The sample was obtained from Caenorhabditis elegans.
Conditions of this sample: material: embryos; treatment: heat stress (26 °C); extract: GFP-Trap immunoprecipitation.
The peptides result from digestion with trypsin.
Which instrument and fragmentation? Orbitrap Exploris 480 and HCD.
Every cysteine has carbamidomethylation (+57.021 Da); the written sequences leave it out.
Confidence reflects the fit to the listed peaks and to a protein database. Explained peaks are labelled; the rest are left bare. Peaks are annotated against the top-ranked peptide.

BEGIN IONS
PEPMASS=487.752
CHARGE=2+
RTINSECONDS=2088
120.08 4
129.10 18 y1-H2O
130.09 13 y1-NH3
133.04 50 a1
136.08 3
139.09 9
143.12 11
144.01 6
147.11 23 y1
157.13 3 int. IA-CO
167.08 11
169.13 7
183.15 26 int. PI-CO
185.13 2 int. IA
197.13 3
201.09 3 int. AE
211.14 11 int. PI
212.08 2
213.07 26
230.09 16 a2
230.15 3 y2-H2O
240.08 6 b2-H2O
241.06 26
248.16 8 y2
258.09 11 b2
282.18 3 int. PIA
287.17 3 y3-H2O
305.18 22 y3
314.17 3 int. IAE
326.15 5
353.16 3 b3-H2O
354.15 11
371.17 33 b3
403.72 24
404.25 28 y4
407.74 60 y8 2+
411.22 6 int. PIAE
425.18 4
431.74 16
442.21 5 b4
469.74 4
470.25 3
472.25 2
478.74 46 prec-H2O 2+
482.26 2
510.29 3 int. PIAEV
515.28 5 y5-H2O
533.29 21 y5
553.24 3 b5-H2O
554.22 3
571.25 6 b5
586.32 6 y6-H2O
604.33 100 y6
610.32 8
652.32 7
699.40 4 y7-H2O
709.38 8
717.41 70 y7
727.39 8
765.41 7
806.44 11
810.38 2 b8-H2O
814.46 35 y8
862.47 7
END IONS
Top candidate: CPIAEVGTK
Confidence: confident
Formula: C41H71N11O14S
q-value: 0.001
From protein: Vitellogenin-6 (vit-6, P18948)
Position in protein: 924-932
Taxon: Caenorhabditis elegans
Measured neutral mass: 973.489 Da